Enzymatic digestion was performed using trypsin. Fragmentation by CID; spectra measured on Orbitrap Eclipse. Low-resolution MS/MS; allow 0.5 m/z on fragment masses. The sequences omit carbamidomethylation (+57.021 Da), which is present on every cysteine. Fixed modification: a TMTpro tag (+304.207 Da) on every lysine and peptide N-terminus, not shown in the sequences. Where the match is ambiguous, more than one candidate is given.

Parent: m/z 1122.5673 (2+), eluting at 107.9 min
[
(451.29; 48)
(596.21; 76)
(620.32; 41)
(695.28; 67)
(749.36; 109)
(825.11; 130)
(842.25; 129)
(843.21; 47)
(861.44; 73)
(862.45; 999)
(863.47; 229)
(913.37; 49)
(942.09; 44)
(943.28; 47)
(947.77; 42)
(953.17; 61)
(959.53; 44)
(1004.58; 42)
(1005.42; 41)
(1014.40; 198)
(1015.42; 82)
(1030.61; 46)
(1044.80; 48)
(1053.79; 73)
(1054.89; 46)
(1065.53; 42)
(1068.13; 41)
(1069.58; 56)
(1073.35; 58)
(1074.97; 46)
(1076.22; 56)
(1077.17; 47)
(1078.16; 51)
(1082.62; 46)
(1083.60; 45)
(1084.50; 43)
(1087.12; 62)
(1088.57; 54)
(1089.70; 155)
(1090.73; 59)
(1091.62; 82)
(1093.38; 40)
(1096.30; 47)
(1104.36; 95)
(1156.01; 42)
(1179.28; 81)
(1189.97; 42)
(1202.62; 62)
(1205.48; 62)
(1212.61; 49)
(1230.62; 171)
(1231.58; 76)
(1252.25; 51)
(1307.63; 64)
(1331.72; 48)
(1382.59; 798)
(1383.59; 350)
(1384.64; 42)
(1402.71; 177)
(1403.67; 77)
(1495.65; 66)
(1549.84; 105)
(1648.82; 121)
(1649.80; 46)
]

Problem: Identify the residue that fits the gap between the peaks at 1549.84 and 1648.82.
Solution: With a residue mass of 99.07, valine (V) matches the gap of 98.98.

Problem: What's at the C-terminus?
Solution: Residue: glycine (G).

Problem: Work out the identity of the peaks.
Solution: [(862.45, "b5"), (1382.59, "y13"), (1383.59, "y13 13C"), (863.47, "b5 13C"), (1014.40, "y9"), (1402.71, "b11"), (1230.62, "b9"), (842.25, "y7"), (1648.82, "b13"), (749.36, "b4"), (1549.84, "b12"), (1015.42, "y9 13C"), (1403.67, "b11 13C"), (596.21, "y5"), (1231.58, "b9 13C"), (695.28, "y6"), (1495.65, "y14"), (1202.62, "a9"), (1212.61, "b9-H2O"), (913.37, "y8"), (1331.72, "b10"), (843.21, "y7 13C"), (1649.80, "b13 13C"), (1030.61, "b7"), (959.53, "b6"), (620.32, "b3")]

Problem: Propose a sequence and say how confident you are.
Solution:
* SEVEIPATVTAFVFEEDG (very strong, 99%)

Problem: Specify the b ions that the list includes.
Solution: b3, b4, b5, b6, b7, b9, b10, b11, b12 and b13.